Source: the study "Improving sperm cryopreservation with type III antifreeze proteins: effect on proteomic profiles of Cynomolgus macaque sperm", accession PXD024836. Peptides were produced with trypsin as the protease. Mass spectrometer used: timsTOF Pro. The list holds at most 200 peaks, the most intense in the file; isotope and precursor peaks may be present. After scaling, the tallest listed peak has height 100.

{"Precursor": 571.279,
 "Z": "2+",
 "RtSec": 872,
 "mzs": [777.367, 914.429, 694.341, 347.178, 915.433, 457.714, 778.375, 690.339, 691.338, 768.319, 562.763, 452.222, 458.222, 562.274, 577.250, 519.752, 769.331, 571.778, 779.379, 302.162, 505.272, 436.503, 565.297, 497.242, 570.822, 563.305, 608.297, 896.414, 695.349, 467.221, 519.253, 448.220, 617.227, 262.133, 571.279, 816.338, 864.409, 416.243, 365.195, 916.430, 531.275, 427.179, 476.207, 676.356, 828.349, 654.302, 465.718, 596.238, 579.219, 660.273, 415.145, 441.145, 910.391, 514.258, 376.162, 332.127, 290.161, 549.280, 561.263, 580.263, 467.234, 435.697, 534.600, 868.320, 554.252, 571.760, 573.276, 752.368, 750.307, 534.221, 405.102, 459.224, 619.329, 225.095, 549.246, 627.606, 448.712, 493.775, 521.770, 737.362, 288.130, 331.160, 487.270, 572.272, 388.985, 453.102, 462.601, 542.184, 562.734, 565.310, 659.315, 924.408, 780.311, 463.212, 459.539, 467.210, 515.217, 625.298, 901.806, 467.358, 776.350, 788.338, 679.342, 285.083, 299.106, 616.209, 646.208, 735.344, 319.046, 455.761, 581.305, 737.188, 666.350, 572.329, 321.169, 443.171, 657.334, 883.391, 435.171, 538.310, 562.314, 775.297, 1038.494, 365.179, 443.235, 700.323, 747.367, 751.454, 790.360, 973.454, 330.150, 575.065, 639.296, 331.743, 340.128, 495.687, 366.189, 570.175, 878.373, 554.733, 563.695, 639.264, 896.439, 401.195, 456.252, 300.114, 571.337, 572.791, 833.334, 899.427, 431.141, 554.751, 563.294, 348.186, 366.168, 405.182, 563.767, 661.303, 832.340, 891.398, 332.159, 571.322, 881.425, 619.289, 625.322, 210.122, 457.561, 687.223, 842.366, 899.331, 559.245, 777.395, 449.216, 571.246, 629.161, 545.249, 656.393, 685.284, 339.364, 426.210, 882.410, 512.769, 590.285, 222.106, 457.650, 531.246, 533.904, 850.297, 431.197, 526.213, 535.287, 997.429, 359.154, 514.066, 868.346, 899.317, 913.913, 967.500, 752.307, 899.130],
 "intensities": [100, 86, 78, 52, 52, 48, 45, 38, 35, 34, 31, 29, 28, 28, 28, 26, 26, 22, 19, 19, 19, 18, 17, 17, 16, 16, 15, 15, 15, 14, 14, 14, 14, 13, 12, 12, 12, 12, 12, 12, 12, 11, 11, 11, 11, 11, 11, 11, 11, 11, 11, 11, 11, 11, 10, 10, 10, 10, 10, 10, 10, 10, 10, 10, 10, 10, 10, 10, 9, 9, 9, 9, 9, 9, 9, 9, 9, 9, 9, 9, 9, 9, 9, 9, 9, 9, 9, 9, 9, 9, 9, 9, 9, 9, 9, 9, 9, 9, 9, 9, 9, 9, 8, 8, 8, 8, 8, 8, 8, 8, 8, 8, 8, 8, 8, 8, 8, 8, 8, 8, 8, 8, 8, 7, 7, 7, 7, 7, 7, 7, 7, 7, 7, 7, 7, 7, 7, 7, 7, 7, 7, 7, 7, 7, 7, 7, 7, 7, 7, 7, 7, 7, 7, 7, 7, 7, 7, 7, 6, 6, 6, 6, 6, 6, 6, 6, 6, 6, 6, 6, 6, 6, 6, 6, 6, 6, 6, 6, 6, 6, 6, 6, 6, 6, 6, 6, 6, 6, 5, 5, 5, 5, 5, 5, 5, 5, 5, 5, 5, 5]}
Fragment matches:
y2: 262.133
y3: 448.220
y4: 577.250
y5: 690.339
y6: 777.367
y7: 914.429
y7++: 457.714
y8++: 514.258
b3: 365.195
b4: 452.222
b5: 565.310
b6: 694.341
y3-NH3: 431.197
y4-H2O: 559.245
y7-H2O: 896.414
y7-H2O++: 448.712
b2-H2O: 210.122
b3-H2O: 347.178
a6: 666.350
p-H2O++: 562.274
p-NH3++: 562.763
p++: 571.279
HSLE internal: 467.221
y7-H2O++ isotope: 449.216
y5 isotope: 691.338
b6 isotope: 695.349
y6 isotope: 778.375
y6 2nd isotope: 779.379
y7 isotope: 915.433
y7 2nd isotope: 916.430
Potential peptides:
- NIHSLEWDK | firm, 99%
Elemental formula: C51H76N14O16
Monoisotopic mass: 1140.5564 Da
Explained intensity: 35%
Bond coverage: 7 of 8
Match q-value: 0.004
Observed mass: 1140.543 Da
Peptide ends: one end was not made by the enzyme
Residues the ladder does not order: D8-K9